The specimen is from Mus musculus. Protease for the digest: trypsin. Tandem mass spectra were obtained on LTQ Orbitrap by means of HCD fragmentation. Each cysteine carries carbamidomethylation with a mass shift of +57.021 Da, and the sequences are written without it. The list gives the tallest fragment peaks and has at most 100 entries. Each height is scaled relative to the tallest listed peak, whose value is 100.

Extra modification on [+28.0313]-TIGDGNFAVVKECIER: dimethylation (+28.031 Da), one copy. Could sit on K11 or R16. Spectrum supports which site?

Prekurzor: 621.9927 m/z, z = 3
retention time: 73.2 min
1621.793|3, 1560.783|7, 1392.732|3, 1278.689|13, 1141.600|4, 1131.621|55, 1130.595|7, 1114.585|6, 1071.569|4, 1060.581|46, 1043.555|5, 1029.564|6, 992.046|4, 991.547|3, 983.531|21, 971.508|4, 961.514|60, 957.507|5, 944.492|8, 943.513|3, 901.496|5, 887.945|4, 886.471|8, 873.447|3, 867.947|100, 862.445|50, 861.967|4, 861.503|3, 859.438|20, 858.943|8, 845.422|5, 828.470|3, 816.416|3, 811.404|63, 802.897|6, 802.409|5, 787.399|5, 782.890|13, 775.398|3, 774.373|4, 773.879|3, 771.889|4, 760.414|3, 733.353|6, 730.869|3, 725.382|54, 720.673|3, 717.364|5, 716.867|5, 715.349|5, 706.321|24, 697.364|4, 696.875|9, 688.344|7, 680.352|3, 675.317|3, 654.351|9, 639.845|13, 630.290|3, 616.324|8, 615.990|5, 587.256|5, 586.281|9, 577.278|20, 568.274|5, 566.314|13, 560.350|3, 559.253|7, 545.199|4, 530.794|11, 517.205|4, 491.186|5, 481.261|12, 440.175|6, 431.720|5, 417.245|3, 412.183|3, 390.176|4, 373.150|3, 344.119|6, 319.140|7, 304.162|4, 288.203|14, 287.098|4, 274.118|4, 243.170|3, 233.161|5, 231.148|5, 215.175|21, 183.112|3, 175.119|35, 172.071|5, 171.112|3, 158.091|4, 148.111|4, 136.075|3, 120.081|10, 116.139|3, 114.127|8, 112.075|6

y1 at 175.119, y4 at 577.278 and y5 at 706.321 will fit K11 but will not fit R16. Modification site K11, peptide [+28.0313]-TIGDGNFAVVK[+28.0313]ECIER.

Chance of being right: 0.90
Peak assignments:
  175.119 y1
  304.162 y2
  417.245 y3
  577.278 y4
  706.321 y5
  862.445 y6
  961.514 y7
  481.261 y7(2+)
  1060.581 y8
  530.794 y8(2+)
  1131.621 y9
  566.314 y9(2+)
  1278.689 y10
  639.845 y10(2+)
  1392.732 y11
  696.875 y11(2+)
  725.382 y12(2+)
  782.890 y13(2+)
  1621.793 y14
  811.404 y14(2+)
  867.947 y15(2+)
  243.170 b2
  586.281 b6
  733.353 b7
  845.422 b15(2+)
  158.091 y1-NH3
  943.513 y7-H2O
  944.492 y7-NH3
  1043.555 y8-NH3
  1114.585 y9-NH3
  716.867 y12-NH3(2+)
  773.879 y13-H2O(2+)
  774.373 y13-NH3(2+)
  802.897 y14-NH3(2+)
  858.943 y15-H2O(2+)
  859.438 y15-NH3(2+)
  568.274 b6-H2O
  715.349 b7-H2O
  215.175 a2
  615.990 parent-H2O(3+)
  616.324 parent-NH3(3+)
  171.112 internal-IG
  172.071 internal-GN
  287.098 internal-DGN
  319.140 internal-GNF
  344.119 internal-GDGN
  390.176 internal-GNFA
  120.081 immonium F
  717.364 y12-NH3(2+) isotope